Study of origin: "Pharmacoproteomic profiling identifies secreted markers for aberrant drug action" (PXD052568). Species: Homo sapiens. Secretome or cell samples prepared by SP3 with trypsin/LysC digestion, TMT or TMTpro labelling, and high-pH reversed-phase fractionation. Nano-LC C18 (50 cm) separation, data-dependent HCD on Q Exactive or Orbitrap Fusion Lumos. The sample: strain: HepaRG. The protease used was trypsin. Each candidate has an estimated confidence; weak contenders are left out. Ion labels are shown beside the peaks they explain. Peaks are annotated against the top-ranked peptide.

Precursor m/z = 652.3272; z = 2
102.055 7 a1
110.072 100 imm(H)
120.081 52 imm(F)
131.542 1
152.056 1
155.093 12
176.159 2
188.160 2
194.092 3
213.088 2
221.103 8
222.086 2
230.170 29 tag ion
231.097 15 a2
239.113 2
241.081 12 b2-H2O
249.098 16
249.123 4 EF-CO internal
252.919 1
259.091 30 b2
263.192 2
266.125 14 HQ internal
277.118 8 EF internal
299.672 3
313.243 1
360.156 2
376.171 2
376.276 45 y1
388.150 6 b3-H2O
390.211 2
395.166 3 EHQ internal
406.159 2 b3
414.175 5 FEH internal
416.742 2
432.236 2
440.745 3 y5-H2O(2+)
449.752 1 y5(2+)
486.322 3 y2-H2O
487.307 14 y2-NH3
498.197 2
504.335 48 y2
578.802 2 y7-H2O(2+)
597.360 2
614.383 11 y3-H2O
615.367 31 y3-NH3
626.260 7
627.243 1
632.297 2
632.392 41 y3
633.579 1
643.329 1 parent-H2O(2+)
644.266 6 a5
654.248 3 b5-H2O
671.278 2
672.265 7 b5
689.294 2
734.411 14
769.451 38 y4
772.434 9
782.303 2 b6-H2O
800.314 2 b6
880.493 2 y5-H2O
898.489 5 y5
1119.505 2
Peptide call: EEFEHQQK[TMT6plex] (99%)
PTMs: a TMT 6/10/11-plex tag on K8 | Elemental formula: C54[13C]4H87N14[15N]O19 | Calculated monoisotopic mass: 1302.6407 Da | Precursor mass error: -0.7 ppm | Backbone bonds with an ion: 6 of 7 | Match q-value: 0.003 | Observed mass: 1302.640 Da